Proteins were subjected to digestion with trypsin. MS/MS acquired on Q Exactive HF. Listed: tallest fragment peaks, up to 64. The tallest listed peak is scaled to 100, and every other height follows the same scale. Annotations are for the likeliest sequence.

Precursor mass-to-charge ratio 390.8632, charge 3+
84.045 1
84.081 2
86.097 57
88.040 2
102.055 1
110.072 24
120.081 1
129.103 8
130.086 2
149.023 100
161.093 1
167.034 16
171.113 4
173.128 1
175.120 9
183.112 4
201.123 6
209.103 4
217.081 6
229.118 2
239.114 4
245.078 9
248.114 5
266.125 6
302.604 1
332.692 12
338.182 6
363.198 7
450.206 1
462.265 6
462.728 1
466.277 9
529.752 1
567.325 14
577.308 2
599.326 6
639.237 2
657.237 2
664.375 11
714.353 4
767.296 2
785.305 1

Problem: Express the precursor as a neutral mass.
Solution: 1169.568 Da, the result of (m/z minus 1.00728) times 3.

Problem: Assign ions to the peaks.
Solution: imm E-H2O = 84.045 | imm L/I = 86.097 | imm D = 88.040 | imm E = 102.055 | imm H = 110.072 | y1 = 175.120 | a2 = 201.123 | b2 = 229.118 | y3 = 363.198 | y4 = 462.265 | y8-H2O 2+ = 462.728 | y5 = 599.326 | y6 = 714.353

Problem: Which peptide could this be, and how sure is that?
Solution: LDEVDHVSTR, probability 99%

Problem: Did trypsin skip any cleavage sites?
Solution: None were missed.